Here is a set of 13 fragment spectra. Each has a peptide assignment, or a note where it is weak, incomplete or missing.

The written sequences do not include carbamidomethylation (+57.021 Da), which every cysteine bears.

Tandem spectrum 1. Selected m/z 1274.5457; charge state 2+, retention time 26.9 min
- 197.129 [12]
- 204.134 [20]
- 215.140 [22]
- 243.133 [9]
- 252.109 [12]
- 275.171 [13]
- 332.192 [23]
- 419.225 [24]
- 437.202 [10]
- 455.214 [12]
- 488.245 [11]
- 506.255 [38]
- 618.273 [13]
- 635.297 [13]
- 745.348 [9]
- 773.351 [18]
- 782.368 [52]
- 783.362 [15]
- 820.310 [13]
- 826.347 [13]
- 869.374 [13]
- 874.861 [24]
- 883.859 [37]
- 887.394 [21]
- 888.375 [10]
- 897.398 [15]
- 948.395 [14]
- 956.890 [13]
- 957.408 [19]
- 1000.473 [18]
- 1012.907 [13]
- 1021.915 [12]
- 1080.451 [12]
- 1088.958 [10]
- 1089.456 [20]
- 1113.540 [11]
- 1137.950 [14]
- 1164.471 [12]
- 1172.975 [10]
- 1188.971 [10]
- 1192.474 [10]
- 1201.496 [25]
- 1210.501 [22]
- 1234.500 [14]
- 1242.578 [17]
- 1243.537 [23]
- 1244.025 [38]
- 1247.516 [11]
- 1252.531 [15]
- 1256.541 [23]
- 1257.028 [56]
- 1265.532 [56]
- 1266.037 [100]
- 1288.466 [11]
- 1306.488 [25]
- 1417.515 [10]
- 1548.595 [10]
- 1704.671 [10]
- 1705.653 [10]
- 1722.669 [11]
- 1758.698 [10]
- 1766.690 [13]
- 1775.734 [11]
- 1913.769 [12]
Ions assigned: y2 204.134; y3 275.171; y4 332.192; y5 419.225; y6 506.255; y7 635.297; y8 782.368; y9 897.398; y11 1192.474; y13 1306.488; y15 1548.595; y17 1775.734; y17++ 888.375; y18++ 956.890; y20++ 1088.958; b2 243.133; b6 773.351; b7 887.394; b8 1000.473; b9 1113.540; b10 1242.578; b14++ 826.347; b15++ 883.859; b16 1913.769; b16++ 957.408; b17++ 1021.915; b21++ 1172.975; b22++ 1201.496; y6-H2O 488.245; y13-H2O 1288.466; y14-H2O 1417.515; y17-NH3 1758.698; y20-NH3++ 1080.451; b4-H2O 455.214; b5-H2O 618.273; b7-H2O 869.374; b15-H2O++ 874.861; b16-H2O++ 948.395; b17-H2O++ 1012.907; b21-NH3++ 1164.471; a2 215.140; a6 745.348; parent-H2O++ 1265.532; parent-NH3++ 1266.037; int. HN 252.109; y20++ iso1 1089.456
Proposed peptide: EIETYHNLLEGGQEDFESSGAGK, carrying a potassium ion in place of a proton (+37.956 Da) at an undetermined site (very likely)

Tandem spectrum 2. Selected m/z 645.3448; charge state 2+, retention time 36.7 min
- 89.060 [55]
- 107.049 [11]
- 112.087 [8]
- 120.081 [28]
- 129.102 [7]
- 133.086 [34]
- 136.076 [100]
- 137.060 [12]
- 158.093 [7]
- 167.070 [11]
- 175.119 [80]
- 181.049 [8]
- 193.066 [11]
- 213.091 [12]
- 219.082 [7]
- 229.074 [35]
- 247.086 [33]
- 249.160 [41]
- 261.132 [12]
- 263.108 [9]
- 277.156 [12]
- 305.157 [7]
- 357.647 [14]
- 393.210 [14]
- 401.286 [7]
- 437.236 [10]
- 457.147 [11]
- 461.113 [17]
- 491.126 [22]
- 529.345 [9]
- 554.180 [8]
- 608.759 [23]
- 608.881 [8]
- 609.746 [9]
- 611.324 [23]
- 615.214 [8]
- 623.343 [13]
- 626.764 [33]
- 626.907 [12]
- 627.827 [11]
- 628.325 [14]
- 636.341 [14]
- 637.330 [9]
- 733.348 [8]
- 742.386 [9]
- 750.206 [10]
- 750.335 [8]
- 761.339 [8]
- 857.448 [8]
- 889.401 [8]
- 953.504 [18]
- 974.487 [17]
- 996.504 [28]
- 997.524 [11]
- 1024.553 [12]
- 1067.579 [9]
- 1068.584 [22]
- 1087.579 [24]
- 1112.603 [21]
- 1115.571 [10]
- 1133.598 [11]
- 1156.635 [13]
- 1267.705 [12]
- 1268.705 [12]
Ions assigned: none
Proposed peptide: unknown

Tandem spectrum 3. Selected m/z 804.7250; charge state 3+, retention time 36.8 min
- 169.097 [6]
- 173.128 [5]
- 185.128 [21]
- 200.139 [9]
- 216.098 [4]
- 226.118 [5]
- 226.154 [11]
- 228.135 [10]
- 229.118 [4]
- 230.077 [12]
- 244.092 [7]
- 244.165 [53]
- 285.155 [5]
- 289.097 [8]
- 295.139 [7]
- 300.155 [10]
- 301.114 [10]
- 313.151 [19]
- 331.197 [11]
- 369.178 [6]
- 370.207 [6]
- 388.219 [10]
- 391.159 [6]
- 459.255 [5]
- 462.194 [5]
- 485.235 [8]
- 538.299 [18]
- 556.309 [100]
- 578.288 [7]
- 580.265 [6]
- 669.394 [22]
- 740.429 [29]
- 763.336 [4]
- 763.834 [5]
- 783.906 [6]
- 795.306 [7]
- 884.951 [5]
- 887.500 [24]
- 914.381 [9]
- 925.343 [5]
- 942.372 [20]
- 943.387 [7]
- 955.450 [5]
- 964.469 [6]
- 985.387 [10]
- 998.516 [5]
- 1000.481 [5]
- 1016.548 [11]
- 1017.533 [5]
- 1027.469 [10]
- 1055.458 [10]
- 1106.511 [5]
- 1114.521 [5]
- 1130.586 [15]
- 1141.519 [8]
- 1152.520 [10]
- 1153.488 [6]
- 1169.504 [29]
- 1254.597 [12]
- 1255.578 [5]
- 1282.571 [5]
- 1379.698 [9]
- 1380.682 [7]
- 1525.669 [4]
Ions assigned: none
Proposed peptide: unassigned

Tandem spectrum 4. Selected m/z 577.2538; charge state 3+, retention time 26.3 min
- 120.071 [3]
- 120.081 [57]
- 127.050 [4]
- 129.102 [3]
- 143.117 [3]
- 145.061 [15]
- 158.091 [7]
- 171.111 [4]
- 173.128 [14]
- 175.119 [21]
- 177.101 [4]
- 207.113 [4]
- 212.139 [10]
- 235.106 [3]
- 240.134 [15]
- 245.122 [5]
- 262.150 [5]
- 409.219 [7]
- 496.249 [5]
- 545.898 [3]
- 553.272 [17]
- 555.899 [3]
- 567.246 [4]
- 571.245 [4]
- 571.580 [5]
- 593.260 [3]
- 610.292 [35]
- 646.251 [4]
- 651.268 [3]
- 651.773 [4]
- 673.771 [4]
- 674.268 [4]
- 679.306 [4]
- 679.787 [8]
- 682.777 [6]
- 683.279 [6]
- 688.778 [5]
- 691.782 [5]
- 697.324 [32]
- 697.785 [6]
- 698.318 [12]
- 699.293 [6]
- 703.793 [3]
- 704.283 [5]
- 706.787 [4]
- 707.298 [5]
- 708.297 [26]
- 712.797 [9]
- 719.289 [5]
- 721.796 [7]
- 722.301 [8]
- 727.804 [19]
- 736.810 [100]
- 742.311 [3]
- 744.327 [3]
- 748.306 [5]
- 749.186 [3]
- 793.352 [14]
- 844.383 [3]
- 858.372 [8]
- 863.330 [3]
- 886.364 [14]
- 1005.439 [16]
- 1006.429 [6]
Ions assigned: none
Proposed peptide: no confident match

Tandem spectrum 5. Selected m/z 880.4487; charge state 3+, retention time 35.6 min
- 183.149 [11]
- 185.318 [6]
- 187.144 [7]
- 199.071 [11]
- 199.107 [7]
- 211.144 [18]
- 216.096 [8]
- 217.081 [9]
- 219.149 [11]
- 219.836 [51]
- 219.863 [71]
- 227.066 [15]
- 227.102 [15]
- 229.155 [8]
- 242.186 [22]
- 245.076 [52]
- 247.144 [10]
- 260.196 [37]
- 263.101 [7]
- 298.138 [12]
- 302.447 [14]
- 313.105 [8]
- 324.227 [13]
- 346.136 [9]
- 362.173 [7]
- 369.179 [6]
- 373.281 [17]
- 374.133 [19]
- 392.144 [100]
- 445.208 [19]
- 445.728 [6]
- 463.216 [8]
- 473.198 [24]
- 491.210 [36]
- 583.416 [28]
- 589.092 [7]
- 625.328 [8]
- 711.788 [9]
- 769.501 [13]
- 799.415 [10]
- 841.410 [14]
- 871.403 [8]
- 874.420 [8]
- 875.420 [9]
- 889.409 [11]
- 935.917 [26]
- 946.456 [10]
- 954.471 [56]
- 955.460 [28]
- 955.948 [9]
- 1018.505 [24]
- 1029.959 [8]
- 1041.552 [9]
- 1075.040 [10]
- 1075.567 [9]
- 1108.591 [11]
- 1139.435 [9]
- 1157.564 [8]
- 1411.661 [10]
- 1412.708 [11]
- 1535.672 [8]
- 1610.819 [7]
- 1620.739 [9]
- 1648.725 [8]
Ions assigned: y2 260.196; y3 373.281; y3++ 187.144; y5 583.416; y6 769.501; y9 1108.591; y15 1610.819; y16++ 841.410; y18++ 954.471; y19++ 1018.505; y20++ 1075.040; b2 245.076; b3 392.144; b4 491.210; b11 1157.564; b18++ 935.917; y2-H2O 242.186; b2-H2O 227.066; b3-H2O 374.133; b4-H2O 473.198; a2 217.081; a4 463.216; int. PL-CO 183.149; int. PE-CO 199.107; int. PL 211.144; int. GAS 216.096; int. FV-CO 219.149; int. PE 227.102; int. FV 247.144; int. DF 263.101; int. PEA 298.138; int. PLL 324.227; int. DFV 362.173
Proposed peptide: EDFVIKPEAAGASTDTSEWPLLLK with a sodium ion in place of a proton (+21.982 Da); the site is not settled (very likely)

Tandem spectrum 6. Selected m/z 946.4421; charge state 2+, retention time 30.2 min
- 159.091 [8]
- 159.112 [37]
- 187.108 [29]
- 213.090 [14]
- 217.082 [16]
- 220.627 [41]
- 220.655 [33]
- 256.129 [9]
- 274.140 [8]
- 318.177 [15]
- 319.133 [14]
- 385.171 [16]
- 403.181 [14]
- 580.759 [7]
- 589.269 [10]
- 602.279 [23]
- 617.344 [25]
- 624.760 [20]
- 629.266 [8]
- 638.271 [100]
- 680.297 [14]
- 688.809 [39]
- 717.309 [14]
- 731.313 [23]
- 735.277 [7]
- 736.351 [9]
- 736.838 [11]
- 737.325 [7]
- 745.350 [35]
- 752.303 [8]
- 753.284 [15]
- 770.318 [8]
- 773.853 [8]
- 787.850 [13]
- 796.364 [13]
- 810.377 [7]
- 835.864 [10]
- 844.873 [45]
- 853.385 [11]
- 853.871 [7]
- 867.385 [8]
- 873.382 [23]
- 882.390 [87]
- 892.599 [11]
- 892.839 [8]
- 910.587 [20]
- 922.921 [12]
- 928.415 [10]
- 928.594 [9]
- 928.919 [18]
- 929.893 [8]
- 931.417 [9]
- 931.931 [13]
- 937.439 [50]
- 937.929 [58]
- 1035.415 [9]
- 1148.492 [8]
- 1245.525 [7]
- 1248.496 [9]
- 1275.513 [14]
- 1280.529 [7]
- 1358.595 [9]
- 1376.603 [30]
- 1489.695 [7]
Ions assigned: y3 318.177; y5 617.344; y6 770.318; y11 1376.603; y11++ 688.809; y12 1489.695; y12++ 745.350; y14++ 853.385; b2 187.108; b3 274.140; b4 403.181; b11++ 638.271; b12++ 731.313; b13++ 787.850; b14++ 844.873; b15++ 873.382; y6-H2O 752.303; y6-NH3 753.284; y11-H2O 1358.595; y11-NH3++ 680.297; y12-H2O++ 736.351; y12-NH3++ 736.838; b3-H2O 256.129; b4-H2O 385.171; b11-H2O++ 629.266; b14-H2O++ 835.864; a2 159.112; parent-H2O++ 937.439; parent-NH3++ 937.929; int. SE 217.082; imm(W) 159.091
Proposed peptide: SVSELPIMHQDWLNGK + a potassium ion in place of a proton (+37.956 Da) (site open) (very likely)

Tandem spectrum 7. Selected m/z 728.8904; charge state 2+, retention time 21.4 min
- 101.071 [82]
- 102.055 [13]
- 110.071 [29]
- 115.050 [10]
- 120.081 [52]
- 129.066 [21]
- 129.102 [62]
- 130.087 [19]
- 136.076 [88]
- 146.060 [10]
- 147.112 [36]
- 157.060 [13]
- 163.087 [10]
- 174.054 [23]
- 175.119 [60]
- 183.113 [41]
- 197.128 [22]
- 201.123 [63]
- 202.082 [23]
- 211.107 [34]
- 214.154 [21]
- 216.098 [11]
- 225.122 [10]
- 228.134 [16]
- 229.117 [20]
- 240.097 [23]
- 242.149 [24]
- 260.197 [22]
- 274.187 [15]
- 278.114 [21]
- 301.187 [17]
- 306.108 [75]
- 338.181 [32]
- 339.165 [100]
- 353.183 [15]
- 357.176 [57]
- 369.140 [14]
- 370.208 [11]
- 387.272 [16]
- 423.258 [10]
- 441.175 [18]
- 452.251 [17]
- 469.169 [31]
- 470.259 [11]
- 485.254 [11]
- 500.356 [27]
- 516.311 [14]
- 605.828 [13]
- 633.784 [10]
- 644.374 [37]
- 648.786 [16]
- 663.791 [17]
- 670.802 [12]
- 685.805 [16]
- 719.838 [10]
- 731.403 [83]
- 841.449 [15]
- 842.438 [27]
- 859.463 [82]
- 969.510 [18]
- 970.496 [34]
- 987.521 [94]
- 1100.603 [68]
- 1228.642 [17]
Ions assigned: none
Proposed peptide: unidentified

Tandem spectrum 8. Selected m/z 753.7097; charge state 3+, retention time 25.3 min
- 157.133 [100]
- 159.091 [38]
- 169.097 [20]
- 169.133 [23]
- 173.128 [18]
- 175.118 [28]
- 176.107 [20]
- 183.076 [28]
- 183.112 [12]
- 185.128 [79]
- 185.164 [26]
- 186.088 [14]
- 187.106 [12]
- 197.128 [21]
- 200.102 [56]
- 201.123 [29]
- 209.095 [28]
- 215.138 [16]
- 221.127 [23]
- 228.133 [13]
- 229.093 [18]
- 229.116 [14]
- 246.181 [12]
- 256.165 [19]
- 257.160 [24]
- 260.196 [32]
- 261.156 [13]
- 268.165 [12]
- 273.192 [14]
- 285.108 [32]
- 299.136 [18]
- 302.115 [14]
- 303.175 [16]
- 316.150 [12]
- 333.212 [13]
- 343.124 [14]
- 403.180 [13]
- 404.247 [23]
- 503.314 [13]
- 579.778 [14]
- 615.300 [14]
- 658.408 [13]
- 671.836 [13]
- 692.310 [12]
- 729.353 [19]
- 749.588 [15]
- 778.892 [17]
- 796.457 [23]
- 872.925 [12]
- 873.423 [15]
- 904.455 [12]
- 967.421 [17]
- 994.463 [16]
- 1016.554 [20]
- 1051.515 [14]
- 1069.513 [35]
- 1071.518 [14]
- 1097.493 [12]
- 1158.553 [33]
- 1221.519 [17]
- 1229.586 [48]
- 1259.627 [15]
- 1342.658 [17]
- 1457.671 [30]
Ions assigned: y2 246.181; y3 333.212; y4 404.247; y5 503.314; y8 796.457; y10 1071.518; y11 1158.553; y11++ 579.778; y12 1229.586; y12++ 615.300; y13 1342.658; y13++ 671.836; y14 1457.671; y14++ 729.353; y15++ 778.892; y17++ 872.925; b2 185.128; b3 256.165; a2 157.133; int. TVD 316.150; int. STVD 403.180; y17++ iso1 873.423
Proposed peptide: AIAQMSTVDLASCDHGVVASVK (near certain)
Molecular formula: C94H159N27O33S2; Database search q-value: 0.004

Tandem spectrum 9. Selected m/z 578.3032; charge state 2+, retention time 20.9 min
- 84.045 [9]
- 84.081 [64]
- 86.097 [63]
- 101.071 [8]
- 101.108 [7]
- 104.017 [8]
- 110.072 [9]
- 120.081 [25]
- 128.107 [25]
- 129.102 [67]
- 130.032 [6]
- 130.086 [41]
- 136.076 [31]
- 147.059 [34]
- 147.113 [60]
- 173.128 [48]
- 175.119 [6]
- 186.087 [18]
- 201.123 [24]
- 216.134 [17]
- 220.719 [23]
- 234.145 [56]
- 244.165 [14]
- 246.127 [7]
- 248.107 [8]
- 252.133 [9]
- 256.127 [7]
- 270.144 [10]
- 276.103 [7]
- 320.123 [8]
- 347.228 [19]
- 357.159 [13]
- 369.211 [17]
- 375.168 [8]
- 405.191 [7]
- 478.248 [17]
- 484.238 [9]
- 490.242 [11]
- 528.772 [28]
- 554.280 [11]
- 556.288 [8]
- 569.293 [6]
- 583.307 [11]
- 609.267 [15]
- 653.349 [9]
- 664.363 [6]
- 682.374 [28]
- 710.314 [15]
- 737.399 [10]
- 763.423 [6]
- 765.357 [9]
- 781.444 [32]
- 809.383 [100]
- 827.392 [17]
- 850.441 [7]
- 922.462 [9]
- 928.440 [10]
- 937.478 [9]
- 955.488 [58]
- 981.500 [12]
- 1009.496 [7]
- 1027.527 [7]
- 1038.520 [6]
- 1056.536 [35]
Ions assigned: y1 147.113; y3 347.228; y5 583.307; y9 1027.527; b6 710.314; b7 809.383; b9 1009.496; y1-H2O 129.102; y1-NH3 130.086; a1 101.071; a9 981.500; parent-H2O++ 569.293; imm(Q-NH3) 84.045; imm(K-NH3) 84.081; imm(L/I) 86.097; imm(K) 101.108; imm(F) 120.081
Proposed peptide: QVFPTDVSIK and a sodium ion in place of a proton (+21.982 Da), position not fixed by the fragments (likely) or QVFPTDVISK + a sodium ion in place of a proton (+21.982 Da) (site open) (long shot)

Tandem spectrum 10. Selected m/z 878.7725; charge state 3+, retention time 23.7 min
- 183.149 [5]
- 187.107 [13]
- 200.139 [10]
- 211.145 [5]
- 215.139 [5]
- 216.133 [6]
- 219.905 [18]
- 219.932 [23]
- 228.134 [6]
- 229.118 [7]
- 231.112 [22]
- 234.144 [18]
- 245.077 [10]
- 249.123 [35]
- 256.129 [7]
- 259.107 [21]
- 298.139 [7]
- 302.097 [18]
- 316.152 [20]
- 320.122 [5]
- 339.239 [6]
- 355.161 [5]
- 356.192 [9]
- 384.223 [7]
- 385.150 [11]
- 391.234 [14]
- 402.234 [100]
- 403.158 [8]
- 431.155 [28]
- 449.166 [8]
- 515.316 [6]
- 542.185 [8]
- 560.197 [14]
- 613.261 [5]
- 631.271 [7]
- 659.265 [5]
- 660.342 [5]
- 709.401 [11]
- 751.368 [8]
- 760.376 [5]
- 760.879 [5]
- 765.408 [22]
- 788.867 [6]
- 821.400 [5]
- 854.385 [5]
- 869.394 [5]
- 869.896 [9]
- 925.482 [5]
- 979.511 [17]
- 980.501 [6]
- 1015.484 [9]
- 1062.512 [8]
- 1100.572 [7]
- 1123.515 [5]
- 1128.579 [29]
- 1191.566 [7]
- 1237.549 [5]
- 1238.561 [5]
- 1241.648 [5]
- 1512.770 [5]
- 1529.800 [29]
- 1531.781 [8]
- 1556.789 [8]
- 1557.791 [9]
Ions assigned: y2 234.144; y4 402.234; y5 515.316; y7 709.401; y9 925.482; y10 1062.512; y11 1191.566; y12++ 660.342; y14 1529.800; y14++ 765.408; y18++ 979.511; b4 449.166; y2-H2O 216.133; y4-H2O 384.223; y14-NH3 1512.770; b2-H2O 259.107; b4-H2O 431.155; b5-H2O 560.197; b6-H2O 659.265; a2 249.123; int. IP-CO 183.149; int. VS 187.107; int. IP 211.145; int. EV 229.118; int. DE 245.077; int. PAS 256.129; int. EVS-H2O 298.139; int. GDE 302.097; int. EVS 316.152; int. FGD 320.122; int. PIK 339.239
Proposed peptide: EFGDEVSVEIPIKEHTDGHIPASK (very likely)
Molecular formula: C116H180N30O40; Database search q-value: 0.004

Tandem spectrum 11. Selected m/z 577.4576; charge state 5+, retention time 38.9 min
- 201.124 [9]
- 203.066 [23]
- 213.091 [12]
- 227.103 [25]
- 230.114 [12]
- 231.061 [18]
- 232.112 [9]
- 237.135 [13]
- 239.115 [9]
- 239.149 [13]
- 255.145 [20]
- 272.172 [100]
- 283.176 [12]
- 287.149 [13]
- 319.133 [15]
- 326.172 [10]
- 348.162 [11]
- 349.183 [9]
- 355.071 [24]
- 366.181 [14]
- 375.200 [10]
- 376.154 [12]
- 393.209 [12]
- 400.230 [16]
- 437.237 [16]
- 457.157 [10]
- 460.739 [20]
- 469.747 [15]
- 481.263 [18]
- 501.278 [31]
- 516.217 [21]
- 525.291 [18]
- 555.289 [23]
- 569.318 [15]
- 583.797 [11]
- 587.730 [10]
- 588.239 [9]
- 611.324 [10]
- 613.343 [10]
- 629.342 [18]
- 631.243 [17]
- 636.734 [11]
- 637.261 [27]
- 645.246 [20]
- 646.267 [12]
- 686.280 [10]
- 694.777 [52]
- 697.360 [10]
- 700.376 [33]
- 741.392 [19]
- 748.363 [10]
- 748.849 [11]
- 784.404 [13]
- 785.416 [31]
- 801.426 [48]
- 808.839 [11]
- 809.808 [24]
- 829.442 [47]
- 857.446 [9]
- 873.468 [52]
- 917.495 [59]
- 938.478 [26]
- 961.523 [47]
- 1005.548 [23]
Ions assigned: y2 272.172; y3 400.230; y4 501.278; y5 629.342; y6 700.376; y7 801.426; y8 938.478; y8++ 469.747; y10++ 583.797; b2 231.061; b4 457.157; y2-NH3 255.145; y5-H2O 611.324; y7-NH3 784.404; y8-H2O++ 460.739; a2 203.066; int. PEV 326.172; int. VQF 375.200
Proposed peptide: DDPEVQFSWFVDDVEVHTAQTQPR + a potassium ion in place of a proton (+37.956 Da) (site open) (toss-up)

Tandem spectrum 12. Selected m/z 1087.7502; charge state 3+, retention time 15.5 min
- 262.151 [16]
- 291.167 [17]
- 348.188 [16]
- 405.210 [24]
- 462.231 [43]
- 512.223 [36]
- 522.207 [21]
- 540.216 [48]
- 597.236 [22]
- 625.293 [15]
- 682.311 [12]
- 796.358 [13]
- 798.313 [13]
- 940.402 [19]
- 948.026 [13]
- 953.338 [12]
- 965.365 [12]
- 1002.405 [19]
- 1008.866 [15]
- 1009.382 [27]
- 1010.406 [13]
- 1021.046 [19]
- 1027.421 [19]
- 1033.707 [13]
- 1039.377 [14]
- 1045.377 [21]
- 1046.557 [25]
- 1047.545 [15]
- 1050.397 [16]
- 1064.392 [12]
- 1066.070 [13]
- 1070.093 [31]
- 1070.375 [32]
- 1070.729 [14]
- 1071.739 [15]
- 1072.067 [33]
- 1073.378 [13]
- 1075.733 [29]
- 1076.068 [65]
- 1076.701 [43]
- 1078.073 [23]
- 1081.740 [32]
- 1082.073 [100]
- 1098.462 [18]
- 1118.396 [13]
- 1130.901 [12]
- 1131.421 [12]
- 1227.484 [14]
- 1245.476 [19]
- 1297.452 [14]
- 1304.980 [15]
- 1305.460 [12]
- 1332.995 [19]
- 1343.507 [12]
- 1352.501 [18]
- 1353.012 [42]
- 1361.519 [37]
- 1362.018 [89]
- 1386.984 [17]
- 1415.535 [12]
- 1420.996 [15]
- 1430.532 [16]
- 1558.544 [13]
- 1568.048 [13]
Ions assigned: y3 291.167; y4 348.188; y5 405.210; y6 462.231; y7 625.293; y8 682.311; y10 796.358; y12 940.402; y14 1098.462; y23++ 965.365; y24++ 1008.866; y25++ 1073.378; y32++ 1332.995; y33++ 1361.519; b7 540.216; b8 597.236; b11 798.313; b13 1002.405; b16 1245.476; y13-NH3 1010.406; y25-H2O++ 1064.392; y33-H2O++ 1352.501; y33-NH3++ 1353.012; b7-H2O 522.207; b16-H2O 1227.484; a7 512.223; parent-H2O+++ 1081.740; parent-NH3+++ 1082.073; y33++ iso1 1362.018
Proposed peptide: GGSGGSHGGGSGFGGESGGSYGGGEEASGSGGGYGGGSGK, carrying a calcium ion in place of two protons (+37.947 Da) at an undetermined site (toss-up)

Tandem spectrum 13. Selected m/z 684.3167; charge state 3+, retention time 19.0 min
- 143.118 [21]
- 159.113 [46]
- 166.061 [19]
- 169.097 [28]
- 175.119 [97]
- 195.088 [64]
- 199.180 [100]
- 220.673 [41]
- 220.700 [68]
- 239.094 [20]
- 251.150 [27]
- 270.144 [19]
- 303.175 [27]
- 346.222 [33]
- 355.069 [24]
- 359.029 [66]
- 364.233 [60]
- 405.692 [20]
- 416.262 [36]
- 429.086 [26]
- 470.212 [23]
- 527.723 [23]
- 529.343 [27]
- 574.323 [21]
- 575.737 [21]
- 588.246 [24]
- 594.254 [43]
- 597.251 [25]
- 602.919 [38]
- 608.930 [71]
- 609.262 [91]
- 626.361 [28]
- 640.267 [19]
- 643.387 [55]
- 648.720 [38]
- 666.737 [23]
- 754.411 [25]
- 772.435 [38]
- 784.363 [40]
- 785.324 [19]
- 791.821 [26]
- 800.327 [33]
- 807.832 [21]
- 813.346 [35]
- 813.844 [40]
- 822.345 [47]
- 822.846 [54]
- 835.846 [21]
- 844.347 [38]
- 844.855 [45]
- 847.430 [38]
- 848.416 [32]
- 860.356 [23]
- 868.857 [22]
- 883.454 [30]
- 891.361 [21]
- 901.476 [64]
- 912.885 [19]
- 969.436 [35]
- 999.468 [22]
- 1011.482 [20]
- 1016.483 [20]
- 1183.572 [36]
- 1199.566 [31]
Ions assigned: y1 175.119; y2 303.175; y3 416.262; y4 529.343; y5 643.387; y6 772.435; y7 901.476; y8 1016.483; y15++ 844.347; y16++ 912.885; y16+++ 608.930; y17++ 969.436; b3 364.233; b11++ 575.737; b12++ 640.267; y5-NH3 626.361; y6-H2O 754.411; y7-H2O 883.454; y8-NH3 999.468; y15-NH3++ 835.846; b3-H2O 346.222; a2 199.180; y16+++ iso1 609.262; y15++ iso1 844.855
Proposed peptide: LIHGTSTSAEDEENIIQR with a calcium ion in place of two protons (+37.947 Da); the site is not settled (very likely)

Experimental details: The sample was prepared from Saccharomyces cerevisiae. Recorded for this sample: strain: BY4741; material: anti-HA immunoprecipitate of cell lysate; genotype: rub1 deletion expressing HA-tagged yeast Rub1; treatment: anti-HA immunoprecipitation; medium: YPD; extract: in-gel tryptic digest. Protease for the digest: trypsin. Instrument used: Q Exactive HF. Fragmentation used: HCD.